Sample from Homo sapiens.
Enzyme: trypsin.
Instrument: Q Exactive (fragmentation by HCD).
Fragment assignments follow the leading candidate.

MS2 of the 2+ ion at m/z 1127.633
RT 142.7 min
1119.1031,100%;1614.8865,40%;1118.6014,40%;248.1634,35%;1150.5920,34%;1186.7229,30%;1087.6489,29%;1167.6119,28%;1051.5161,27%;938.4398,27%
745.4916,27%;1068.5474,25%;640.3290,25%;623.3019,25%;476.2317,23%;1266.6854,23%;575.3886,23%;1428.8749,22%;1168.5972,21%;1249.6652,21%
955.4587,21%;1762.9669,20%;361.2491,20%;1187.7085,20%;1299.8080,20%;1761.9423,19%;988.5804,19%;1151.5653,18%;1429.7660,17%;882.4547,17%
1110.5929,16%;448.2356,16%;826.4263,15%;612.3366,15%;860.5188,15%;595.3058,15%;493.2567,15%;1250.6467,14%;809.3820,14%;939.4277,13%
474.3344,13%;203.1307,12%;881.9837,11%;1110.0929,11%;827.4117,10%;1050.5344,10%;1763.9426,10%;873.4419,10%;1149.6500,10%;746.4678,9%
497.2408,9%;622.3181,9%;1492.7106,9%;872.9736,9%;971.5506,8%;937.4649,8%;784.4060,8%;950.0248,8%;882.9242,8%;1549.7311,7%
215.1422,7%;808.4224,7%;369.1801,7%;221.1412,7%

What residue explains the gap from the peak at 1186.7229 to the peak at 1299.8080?
The gap is 113.0851, which matches leucine or isoleucine (L/I), residue mass 113.0841.

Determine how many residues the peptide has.
Length: 19 residues.

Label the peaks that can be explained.
248.1634 = y2, 361.2491 = y3, 474.3344 = y4, 575.3886 = y5, 745.4916 = y7, 860.5188 = y8, 988.5804 = y9, 1087.6489 = y10, 1186.7229 = y11, 1299.8080 = y12, 950.0248 = y16^2+, 493.2567 = b4, 640.3290 = b5, 955.4587 = b7, 1068.5474 = b8, 1167.6119 = b9, 1266.6854 = b10, 971.5506 = y9-17, 476.2317 = b4-17, 622.3181 = b5-18, 623.3019 = b5-17, 809.3820 = b6-17, 1050.5344 = b8-18, 1051.5161 = b8-17, 1150.5920 = b9-17, 1249.6652 = b10-17, 882.4547 = b15-17^2+, 612.3366 = a5, 215.1422 = internal IT

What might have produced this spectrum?
#1 QLNHFWEIVVQDGITLITK: 99%